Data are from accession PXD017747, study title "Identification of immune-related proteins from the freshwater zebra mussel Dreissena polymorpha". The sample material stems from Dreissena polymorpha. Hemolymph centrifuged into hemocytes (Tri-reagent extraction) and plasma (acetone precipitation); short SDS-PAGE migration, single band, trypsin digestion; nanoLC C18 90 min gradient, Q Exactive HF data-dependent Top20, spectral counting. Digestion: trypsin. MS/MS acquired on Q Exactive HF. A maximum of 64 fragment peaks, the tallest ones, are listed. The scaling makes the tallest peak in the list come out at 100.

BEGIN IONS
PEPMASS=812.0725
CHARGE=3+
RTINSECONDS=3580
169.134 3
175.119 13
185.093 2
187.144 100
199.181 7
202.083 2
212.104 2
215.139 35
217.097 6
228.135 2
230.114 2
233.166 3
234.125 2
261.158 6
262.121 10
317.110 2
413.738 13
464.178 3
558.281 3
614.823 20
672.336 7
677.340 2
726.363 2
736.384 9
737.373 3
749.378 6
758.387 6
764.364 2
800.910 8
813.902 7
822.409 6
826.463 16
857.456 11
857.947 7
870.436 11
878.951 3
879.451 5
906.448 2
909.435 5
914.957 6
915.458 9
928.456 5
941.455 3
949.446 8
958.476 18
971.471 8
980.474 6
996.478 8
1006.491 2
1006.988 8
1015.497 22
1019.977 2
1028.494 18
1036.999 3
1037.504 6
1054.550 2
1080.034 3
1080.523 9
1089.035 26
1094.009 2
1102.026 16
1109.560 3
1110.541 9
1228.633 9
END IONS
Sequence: not identified